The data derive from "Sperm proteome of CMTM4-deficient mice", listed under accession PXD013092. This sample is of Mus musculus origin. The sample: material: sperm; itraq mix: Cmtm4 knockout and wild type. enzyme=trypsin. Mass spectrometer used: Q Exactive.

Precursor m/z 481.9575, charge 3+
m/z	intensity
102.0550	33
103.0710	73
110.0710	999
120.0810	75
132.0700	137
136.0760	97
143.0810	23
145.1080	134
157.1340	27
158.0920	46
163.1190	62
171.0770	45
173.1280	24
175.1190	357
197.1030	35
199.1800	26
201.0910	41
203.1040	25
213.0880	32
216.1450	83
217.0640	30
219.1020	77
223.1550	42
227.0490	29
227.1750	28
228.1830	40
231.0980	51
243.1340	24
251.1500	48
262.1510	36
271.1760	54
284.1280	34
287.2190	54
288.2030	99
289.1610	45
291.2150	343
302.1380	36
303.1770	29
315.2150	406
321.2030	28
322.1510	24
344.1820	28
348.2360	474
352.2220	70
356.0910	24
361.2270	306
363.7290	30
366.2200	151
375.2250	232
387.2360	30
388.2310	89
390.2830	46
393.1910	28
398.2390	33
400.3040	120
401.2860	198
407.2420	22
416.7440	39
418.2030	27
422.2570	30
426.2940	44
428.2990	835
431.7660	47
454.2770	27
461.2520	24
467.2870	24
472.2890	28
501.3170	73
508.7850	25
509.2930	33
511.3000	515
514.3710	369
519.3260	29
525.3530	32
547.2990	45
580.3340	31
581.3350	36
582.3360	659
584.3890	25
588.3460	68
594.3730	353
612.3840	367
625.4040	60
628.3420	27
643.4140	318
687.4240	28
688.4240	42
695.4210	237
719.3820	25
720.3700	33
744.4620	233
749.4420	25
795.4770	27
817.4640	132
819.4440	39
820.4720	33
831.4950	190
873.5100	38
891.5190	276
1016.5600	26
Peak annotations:
y1 +K[+144.1021]	291.2150
y2 +G	348.2360
y3 +Y	511.3000
y4 +A	582.3360
y5 +L	695.4210
y6^2 +H	416.7440
y8 +PS	1016.5600
y8^2	508.7850
b1 +[+144.1021]-A	216.1450
b2 +V	315.2150
b3 +I	428.2990
b4 +P	525.3530
b5 +S	612.3840
b6 +H	749.4420
b6^2	375.2250
b7^2 +L	431.7660
b8^2 +A	467.2870
b5-18	594.3730
b6-18^2	366.2200
a2	287.2190
a3	400.3040
a5	584.3890
int. HL-28	223.1550
int. HL	251.1500
int. PSH	322.1510
imm(H)	110.0710
imm(Y)	136.0760
whole tag	145.1080
Rank 1: [+144.1021]-AVIPSHLAYGK[+144.1021]
Certainty: firm
Modified residues: an iTRAQ 4-plex tag on the N-terminus and an iTRAQ 4-plex tag on K11; Chemical formula: C62[13C]6H110N16[15N]2O16; Calculated monoisotopic mass: 1442.8489 Da; Explained intensity: 56%; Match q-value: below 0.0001; Protein: Peptidyl-prolyl cis-trans isomerase FKBP11 (Fkbp11, Q9D1M7); Position in protein: 111-121; Species: Mus musculus; Order not shown by the fragments: none